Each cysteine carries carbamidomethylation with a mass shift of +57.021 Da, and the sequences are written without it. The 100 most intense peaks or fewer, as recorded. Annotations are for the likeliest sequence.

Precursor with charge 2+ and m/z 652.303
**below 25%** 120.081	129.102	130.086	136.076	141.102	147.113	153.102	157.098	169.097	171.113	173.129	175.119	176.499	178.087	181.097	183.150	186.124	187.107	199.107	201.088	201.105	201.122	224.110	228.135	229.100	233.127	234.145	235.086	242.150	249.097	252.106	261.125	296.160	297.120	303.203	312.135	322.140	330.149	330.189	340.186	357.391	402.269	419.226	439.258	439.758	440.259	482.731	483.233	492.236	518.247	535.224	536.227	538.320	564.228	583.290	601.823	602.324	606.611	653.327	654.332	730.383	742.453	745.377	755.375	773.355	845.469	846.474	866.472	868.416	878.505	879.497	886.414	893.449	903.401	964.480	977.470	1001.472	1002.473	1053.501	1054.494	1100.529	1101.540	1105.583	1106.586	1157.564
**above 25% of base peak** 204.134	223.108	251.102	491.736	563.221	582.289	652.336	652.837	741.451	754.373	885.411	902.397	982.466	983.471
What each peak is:
- 129.102: y1-H2O
- 130.086: y1-NH3
- 136.076: imm. Y
- 141.102: internal AP-CO
- 147.113: y1
- 169.097: internal AP
- 201.105: internal PM-CO
- 223.108: a2
- 224.110: a2 M+1
- 229.100: internal PM
- 234.145: y2
- 251.102: b2
- 252.106: b2 M+1
- 312.135: internal PMT-H2O
- 322.140: b3
- 330.149: internal PMT
- 419.226: y4
- 482.731: y9-H2O++
- 483.233: y9-H2O++ M+1
- 491.736: y9++
- 492.236: y9++ M+1
- 518.247: y10-H2O++
- 582.289: y5
- 583.290: y5 M+1
- 754.373: y7
- 755.375: y7 M+1
- 982.466: y9
- 983.471: y9 M+1
- 1053.501: y10
- 1054.494: y10 M+1
Rank 1: SYAPMTAYGQSK
Reliability: 0.99
PTMs: none
Chemical formula: C57H86N14O19S
Calculated monoisotopic mass: 1302.5914 Da
Cleavages seen: 7 of 11
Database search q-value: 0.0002
Order taken from the database: S1-Y2, P4-M5, T6-A7, G9-Q10
Further peaks fit a co-eluting peptide: IAGVAYPQGTTAR (2+), giving y1 175.119, b3 242.150, y7 730.383, y8 893.449, y9 964.480

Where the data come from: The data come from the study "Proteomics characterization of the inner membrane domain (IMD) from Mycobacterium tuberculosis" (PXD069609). Sample source (organism): Mycobacterium tuberculosis TBR27. Membrane fractions pelleted, SDS-PAGE short run, in-gel trypsin digestion; nanoLC on C18 column, 150 min gradient, Q Exactive DDA, HCD. Sample details: material: inner membrane domain fraction; medium: Middlebrook 7H9 with OADC. Protein cleavage by trypsin. Acquisition was done on Q Exactive.